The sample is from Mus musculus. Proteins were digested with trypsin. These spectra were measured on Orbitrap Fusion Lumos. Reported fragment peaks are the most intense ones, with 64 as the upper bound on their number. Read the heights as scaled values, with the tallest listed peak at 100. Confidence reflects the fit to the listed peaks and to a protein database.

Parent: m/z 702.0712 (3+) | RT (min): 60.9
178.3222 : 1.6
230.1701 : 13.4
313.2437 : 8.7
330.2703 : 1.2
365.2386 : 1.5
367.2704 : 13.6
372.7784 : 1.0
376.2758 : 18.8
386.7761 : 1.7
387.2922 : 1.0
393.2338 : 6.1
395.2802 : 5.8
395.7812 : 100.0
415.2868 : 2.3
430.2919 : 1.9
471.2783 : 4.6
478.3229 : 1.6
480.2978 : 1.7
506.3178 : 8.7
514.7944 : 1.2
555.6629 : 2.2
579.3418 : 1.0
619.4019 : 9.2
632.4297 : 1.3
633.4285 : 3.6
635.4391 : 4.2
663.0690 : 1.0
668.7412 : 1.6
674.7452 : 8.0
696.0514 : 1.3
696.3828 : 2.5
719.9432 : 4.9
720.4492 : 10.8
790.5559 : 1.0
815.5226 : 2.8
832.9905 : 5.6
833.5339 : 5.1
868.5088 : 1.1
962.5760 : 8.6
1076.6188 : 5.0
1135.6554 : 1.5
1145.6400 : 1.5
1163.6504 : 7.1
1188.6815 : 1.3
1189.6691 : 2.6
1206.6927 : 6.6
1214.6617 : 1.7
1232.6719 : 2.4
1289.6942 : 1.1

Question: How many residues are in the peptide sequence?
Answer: Residues: 12.

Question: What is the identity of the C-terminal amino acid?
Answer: That is lysine (K).

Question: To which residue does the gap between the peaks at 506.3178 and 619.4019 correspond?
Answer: The peaks are 113.0841 apart, matching leucine or isoleucine (L/I) with residue mass 113.0841.

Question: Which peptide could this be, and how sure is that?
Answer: (+229.16)-YILTLENSC(+47.98)GK(+229.16)K(+229.16) (0.90)

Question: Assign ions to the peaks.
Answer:
mz,ion
230.1701,intact tag
365.2386,a1+
367.2704,y2++
376.2758,y1+
387.2922,int GK(+229.16)-CO
393.2338,b1+
395.7812,y3++
415.2868,int GK(+229.16)
471.2783,y4++
478.3229,a2+
506.3178,b2+
514.7944,y5++
619.4019,b3+
720.4492,b4+
790.5559,y3+
815.5226,b5-H2O+
833.5339,b5+
962.5760,b6+
1076.6188,b7+
1135.6554,a8+
1145.6400,b8-H2O+
1163.6504,b8+